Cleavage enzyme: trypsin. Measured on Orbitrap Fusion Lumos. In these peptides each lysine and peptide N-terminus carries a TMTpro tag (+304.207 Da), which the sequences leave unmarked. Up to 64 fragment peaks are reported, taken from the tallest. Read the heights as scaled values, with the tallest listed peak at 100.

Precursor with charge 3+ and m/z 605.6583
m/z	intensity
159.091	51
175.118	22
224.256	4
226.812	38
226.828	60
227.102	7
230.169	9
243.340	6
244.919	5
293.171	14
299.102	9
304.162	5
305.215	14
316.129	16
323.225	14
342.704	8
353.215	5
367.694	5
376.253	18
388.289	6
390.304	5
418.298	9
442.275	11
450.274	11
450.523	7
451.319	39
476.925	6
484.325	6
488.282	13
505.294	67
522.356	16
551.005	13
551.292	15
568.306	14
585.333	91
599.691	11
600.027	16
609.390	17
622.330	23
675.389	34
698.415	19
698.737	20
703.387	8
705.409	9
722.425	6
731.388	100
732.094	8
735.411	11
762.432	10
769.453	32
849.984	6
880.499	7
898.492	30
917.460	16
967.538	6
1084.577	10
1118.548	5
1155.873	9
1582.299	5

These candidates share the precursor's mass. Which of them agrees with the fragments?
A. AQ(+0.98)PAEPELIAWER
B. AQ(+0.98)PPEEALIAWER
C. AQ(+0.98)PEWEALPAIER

AQ(+0.98)PEWEALPAIER, labeled C. Count of matched b and y ions: 4 for A, 4 for B and 13 for C.

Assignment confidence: 0.99
Peak labels: 159.091 (imm W) | 175.118 (y1) | 227.102 (internal Q(+0.98)P) | 293.171 (y5++) | 304.162 (y2) | 305.215 (intact tag) | 316.129 (internal EW) | 353.215 (internal ALPA) | 376.253 (b1) | 488.282 (y4) | 505.294 (b2) | 568.306 (y5-NH3) | 585.333 (y5) | 698.415 (y6) | 731.388 (b4) | 769.453 (y7) | 880.499 (y8-H2O) | 898.492 (y8) | 917.460 (b5) | 1084.577 (y9)